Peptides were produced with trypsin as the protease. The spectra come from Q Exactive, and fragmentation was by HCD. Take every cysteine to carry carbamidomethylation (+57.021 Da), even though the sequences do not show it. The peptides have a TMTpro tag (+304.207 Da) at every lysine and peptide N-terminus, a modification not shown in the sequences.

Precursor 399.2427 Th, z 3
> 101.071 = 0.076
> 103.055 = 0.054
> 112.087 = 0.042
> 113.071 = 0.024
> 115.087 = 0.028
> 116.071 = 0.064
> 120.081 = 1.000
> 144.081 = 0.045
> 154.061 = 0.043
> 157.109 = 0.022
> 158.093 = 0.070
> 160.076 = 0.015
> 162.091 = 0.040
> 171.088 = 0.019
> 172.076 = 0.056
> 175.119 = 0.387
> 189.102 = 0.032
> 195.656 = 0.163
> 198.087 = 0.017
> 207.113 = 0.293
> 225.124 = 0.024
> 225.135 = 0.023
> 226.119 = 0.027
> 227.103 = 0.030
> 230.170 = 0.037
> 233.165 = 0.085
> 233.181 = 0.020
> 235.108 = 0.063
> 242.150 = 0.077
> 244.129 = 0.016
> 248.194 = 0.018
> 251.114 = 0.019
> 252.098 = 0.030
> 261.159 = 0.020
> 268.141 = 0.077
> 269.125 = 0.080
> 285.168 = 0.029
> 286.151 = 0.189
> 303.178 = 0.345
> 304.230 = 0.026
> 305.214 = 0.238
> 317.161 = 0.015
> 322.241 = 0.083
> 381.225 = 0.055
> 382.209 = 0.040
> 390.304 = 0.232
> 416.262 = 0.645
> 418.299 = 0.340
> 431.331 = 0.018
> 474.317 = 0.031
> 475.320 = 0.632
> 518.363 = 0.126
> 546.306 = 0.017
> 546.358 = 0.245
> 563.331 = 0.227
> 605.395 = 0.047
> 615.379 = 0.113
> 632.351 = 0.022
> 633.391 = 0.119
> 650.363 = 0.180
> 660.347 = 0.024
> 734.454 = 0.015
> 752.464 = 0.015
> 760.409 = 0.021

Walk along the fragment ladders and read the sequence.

From precursor m/z 399.2427 and charge 3+, the neutral mass comes to 1194.706 Da.

y-ion ladder, read starting at the C-terminus, from H2O plus a proton (19.018):
y1 175.119: +156.101 = R
y2 303.178: +128.059 = Q
y3 416.262: +113.084 = L/I
y4 563.331: +147.069 = F
y5 650.363: +87.032 = S
Subtract the last y ion from the whole peptide (MH+): 545.35 = maybe L/I + Q, after taking off the terminal +304.21; order not shown

Stepping through the b ions from the N-terminus, beginning from a proton (1.007):
b1 418.299: +417.292 = L/I with the terminal +304.21
b2 475.320: +57.021 = G
b3 546.358: +71.038 = A
b4 633.391: +87.033 = S

The matched peptide reads IGASFLQR and has a calculated mass of 1194.705 Da. These steps cannot tell L from I.

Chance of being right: 0.99
Fragment matches: y1 175.119, y2 303.178, y3 416.262, y4 563.331, y5 650.363, b1 418.299, b2 475.320, b3 546.358, b4 633.391, y1-H2O 157.109, y1-NH3 158.093, y2-H2O 285.168, y2-NH3 286.151, y4-NH3 546.306, y5-H2O 632.351, y7-H2O 760.409, b4-H2O 615.379, a1 390.304, a3 518.363, a4 605.395, internal SF-CO 207.113, internal FL-CO 233.165, internal SF 235.108, internal LQ 242.150, internal FL 261.159, immonium Q 101.071, immonium R-NH3 112.087, immonium F 120.081, whole tag 305.214